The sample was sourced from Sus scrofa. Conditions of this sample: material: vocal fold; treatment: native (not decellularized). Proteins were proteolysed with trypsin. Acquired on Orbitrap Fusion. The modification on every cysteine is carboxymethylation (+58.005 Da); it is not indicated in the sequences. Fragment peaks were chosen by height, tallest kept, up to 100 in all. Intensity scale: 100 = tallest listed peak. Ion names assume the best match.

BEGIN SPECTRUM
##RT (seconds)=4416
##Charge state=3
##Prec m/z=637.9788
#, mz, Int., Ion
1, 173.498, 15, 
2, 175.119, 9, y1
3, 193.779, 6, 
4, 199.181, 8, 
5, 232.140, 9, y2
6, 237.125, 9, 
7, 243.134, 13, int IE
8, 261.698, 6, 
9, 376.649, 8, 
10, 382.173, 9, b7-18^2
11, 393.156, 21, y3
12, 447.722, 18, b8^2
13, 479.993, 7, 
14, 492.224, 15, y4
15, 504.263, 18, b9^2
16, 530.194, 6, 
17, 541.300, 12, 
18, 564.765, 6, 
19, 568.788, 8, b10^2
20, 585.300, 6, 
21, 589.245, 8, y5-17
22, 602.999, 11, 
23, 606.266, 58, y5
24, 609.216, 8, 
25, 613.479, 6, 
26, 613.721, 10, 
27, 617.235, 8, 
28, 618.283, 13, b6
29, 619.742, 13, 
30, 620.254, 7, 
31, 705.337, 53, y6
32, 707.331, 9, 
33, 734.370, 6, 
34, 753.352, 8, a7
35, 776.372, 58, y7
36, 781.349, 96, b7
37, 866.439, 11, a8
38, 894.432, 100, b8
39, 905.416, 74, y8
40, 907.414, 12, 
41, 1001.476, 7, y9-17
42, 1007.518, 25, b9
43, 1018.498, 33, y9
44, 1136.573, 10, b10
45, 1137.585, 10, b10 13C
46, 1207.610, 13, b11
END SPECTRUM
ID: RSDTGTYIIEAVNVCGR 99%
Theoretical neutral mass: 1910.9156 Da
Bonds covered: 11 of 16
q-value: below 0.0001
Neutral mass: 1910.915 Da
Residues whose order the peaks leave open: R1-T6